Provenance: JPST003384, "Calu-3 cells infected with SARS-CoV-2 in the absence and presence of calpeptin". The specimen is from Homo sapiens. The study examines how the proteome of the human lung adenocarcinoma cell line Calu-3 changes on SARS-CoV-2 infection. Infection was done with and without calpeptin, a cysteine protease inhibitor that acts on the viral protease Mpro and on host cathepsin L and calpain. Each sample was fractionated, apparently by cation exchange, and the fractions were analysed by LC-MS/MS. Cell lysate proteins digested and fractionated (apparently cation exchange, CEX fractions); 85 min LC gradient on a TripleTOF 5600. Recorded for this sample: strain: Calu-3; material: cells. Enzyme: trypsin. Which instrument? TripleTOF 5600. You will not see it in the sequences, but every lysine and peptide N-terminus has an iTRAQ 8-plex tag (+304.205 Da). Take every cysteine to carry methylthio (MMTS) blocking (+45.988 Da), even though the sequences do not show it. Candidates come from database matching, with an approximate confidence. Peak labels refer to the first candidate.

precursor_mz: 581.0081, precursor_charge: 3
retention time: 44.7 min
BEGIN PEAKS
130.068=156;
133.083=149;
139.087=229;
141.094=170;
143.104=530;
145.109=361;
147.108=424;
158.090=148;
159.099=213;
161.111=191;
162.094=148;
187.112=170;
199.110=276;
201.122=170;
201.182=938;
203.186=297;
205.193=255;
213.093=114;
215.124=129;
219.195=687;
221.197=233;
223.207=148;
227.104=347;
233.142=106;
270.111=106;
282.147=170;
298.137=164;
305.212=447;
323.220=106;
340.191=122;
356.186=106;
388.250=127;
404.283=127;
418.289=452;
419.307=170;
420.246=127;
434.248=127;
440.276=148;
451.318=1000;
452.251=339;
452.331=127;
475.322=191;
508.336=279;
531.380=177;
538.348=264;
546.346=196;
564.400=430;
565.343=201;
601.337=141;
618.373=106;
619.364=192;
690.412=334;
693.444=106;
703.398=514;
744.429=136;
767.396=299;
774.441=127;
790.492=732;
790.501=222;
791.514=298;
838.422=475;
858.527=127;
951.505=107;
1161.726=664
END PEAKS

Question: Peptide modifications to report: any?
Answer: Yes, the following: oxidation on M1.

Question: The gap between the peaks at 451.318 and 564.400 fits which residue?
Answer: Spacing 113.082 -> leucine or isoleucine (L/I), residue mass 113.084.

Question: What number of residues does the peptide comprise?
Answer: 10 residues.

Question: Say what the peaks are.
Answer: 451.318: y1 | 838.422: b5 | 305.212: cleaved tag | 564.400: y2 | 452.251: b1 | 767.396: b4 | 790.501: y4 | 565.343: b2 | 951.505: b6 | 693.444: y3

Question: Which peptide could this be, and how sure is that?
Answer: M(+15.99)ISDAIPELK
Estimated probability: 99%

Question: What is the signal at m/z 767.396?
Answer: m/z 767.396: b4, the first 4 residues (MISD), charge 1+.

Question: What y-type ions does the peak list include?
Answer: y1, y2, y3 and y4.